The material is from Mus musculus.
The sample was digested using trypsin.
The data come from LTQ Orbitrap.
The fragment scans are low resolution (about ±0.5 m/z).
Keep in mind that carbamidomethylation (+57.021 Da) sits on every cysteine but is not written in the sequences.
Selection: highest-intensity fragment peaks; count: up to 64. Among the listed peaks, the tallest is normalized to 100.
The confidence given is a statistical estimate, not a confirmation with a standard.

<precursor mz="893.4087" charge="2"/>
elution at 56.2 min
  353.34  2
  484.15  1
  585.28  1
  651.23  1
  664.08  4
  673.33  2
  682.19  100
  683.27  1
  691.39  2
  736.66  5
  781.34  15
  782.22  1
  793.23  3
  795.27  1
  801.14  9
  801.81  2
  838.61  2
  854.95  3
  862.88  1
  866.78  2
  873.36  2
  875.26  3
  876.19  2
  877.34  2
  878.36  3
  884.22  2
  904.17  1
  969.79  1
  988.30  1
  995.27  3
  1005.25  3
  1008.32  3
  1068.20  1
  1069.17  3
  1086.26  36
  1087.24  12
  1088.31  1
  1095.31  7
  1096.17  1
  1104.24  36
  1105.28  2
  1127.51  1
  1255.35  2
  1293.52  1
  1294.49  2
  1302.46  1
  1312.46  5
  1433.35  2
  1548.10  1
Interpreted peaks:
y6: 682.19
y7: 781.34
y9: 1008.32
y10: 1095.31
y12: 1312.46
y13 2+: 736.66
y14 2+: 793.23
b9: 1005.25
b10: 1104.24
b12: 1302.46
b13: 1433.35
y6-H2O: 664.08
y8-H2O: 877.34
y8-NH3: 878.36
b6-H2O: 673.33
b8-H2O: 873.36
b10-H2O: 1086.26
y6 isotope: 683.27
y7 isotope: 782.22
b10-H2O isotope: 1087.24
y10 isotope: 1096.17
b10 isotope: 1105.28
Proposed sequence: EALCGCSLNVPTMDGR[Label:13C(6)] - 99%
Modified residues: a heavy SILAC label on R16; Chemical formula: C64[13C]6H118N22O26S3; Error: +4.3 ppm; Intensity explained: 83%; Bond coverage: 9 of 15; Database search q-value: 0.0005; Organism: Mus musculus; Precursor neutral mass: 1784.803 Da